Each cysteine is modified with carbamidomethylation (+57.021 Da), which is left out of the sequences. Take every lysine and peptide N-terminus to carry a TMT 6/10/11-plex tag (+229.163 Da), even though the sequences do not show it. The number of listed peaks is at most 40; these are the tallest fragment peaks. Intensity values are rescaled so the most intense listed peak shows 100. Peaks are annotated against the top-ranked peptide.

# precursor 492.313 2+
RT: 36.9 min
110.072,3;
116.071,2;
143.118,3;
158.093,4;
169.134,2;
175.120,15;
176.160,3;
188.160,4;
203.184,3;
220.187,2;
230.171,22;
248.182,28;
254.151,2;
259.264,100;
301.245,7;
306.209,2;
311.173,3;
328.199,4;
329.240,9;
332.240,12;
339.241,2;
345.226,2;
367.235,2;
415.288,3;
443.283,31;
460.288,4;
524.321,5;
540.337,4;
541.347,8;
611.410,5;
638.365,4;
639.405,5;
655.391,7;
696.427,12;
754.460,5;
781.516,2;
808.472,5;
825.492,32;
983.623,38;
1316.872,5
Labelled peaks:
ion	m/z
y1 +R	175.120
y3 +GL	345.226
y5 +PV	541.347
y6 +N	655.391
y6++	328.199
b1 +V	329.240
b2 +N	443.283
b3 +P	540.337
b4 +V	639.405
b5 +G	696.427
y1-NH3	158.093
y5-NH3	524.321
y6-NH3	638.365
a1	301.245
a2	415.288
a4	611.410
prec	983.623
int. PVG	254.151
int. NPV	311.173
int. PVGL	367.235
whole tag	230.171
Interpretation: VNPVGLR [firm, 99%]
Modified residues: only the fixed ones | Formula: C41[13C]4H79N12[15N]O11 | Calculated monoisotopic mass: 982.6127 Da | Bond coverage: 6 of 6 | Organism: Bacillus subtilis | Order not fixed by the main ion series: none

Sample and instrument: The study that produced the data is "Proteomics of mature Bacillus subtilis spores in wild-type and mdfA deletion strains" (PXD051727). Sample source (organism): Bacillus subtilis PY79. Sample details: strain: PY79; material: mature spores; extract: high pH reversed-phase peptide fraction; fraction: 8. For digestion, trypsin was used. The instrument used was Orbitrap Fusion.